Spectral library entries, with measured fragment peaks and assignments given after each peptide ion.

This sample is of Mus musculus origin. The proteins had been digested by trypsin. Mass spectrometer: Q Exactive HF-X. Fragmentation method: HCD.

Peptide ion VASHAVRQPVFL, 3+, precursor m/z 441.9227
101.071 4 imm. Q
102.055 7
103.055 3
110.071 9 imm. H
112.087 3 imm. R-NH3
115.087 3
120.081 100 imm. F
129.102 17
130.086 6
132.102 23 y1+
136.076 26
143.118 11 a2+
147.112 10
159.091 4
169.133 6
171.113 7 b2+
173.128 5
175.119 14
183.149 3
187.144 24
192.102 5
197.102 4
207.112 14
214.129 3
215.139 5
217.867 3
217.891 4
222.124 3
225.098 5
226.119 3
233.165 6
235.107 4
236.121 43
244.166 15
261.158 3 y2-H2O+
279.170 17 y2+
282.174 3
282.671 3
283.143 11
283.827 3
288.203 3
296.135 4 int ASH
306.846 3
311.140 3
312.715 6
313.209 3
328.207 3
339.169 4
339.870 7
340.190 4
357.188 5
357.246 4
361.204 5 b7++
375.705 9
380.731 7
382.183 3
388.711 6
392.226 3
394.732 4
411.239 6
413.260 14
416.233 3 b8-H2O++
424.243 14
425.238 55 b8++
428.222 15
433.272 9
438.244 10 a5+
459.766 19
466.243 4 b5+
473.764 29 b9++
506.302 4
509.299 25
513.310 3
514.297 4 b10-H2O++
517.288 4
518.287 7
523.299 27 b10++
527.351 4
541.310 11
552.364 3
556.328 3
580.343 3
581.352 4
592.322 3
609.341 3
620.294 3
623.398 5
646.328 4
647.332 10
651.397 4
670.365 26
713.366 5
721.410 3 b7+
750.402 4
782.383 3
834.453 5
847.475 3
849.465 11 b8+
851.488 8
1045.583 3 b10+
Probability correct: 0.99

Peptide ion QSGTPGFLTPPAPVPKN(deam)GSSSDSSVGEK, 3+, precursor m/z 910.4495
188.103 4 a2+
198.088 6 b2-H2O+
216.098 15 b2+
216.477 10
216.502 34
222.639 4
226.154 7 int PK
226.279 4
273.118 6 b3+
302.149 15 int PGF
302.794 8
311.135 6
328.163 6
329.147 8
333.176 10 y3+
338.145 12
356.156 18 b4-H2O+
357.141 16 b4-NH3+
374.167 27 b4+
387.238 6
409.842 5
415.232 5 int PGFL
462.271 18 int PPAPV
498.271 13
516.284 16 int PGFLT
606.303 12 y6+
623.718 4
658.286 6 b7-NH3+
687.822 5
690.316 26 y14++
770.368 6 b8-H2O+
786.056 9
788.377 12 y16++
801.743 5
853.408 6
871.424 14 b9-H2O+
890.425 5
895.389 6 y9+
899.101 6
901.945 7
904.440 15 precursor-H2O+++
904.761 16 precursor-NH3+++
920.950 100 y19++
950.923 6
971.464 17 y20++
1028.012 10 y21++
1028.494 11
1039.442 12 y11+
1040.463 5
1102.057 6
1130.073 8 y23++
1131.044 6
1154.473 13 y12+
1165.550 5
1170.071 9 y24-NH3++
1178.598 42 y24++
1179.092 74 y24++ isotope
1229.635 7
1257.587 8
1379.633 23 y14+
1575.730 7 y16+
1840.861 20 y19+
Probability correct: 0.99